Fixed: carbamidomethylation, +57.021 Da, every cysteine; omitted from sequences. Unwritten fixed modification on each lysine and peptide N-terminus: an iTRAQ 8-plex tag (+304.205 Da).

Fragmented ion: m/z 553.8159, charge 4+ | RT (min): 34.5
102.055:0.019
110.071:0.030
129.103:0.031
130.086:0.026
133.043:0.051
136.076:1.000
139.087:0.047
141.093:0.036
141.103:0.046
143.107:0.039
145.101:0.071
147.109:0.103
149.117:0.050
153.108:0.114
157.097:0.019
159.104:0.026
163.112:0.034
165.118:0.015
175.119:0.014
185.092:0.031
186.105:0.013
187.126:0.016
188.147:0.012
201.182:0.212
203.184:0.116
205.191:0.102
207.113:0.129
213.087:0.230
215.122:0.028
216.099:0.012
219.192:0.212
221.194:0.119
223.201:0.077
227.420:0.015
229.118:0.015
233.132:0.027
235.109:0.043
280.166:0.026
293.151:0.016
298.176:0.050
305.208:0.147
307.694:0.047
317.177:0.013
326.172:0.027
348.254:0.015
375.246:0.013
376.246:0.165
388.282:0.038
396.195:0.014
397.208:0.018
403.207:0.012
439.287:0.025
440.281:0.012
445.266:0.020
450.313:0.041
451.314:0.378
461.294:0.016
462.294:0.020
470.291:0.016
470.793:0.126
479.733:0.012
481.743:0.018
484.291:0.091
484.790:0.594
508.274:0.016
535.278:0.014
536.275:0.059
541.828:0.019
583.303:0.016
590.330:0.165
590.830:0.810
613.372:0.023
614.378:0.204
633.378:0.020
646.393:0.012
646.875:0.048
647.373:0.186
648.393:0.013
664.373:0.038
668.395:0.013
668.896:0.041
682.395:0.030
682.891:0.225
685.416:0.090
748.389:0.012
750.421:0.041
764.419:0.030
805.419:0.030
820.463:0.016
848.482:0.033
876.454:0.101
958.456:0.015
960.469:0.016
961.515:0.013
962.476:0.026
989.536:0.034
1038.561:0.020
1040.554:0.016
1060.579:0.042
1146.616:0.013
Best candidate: ACKPDIAYAYK - very strong, 99%
Bond coverage: 9 of 10
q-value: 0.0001
Matched peaks: {"C(cam) immonium": 133.043, "Y immonium": 136.076, "int PD-CO": 185.092, "int PD": 213.087, "int DI": 229.118, "tag ion": 305.208, "y2(2+)": 307.694, "a1": 348.254, "b1": 376.246, "int PDIA": 397.208, "y1": 451.314, "b3(2+)": 484.790, "b2": 536.275, "b5(2+)": 590.830, "y2": 614.378, "b6(2+)": 647.373, "y3-NH3": 668.395, "b7(2+)": 682.891, "y3": 685.416, "b8(2+)": 764.419, "int CKPD": 805.419, "y4": 848.482}

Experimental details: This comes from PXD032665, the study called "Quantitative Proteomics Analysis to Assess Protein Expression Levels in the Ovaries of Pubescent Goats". Organism of origin: Capra hircus. Recorded for this sample: strain: Anhui white goat; material: ovary; itraq mix: prepubertal and pubertal ovaries. The protease used was trypsin. The peptides were measured on Q Exactive HF.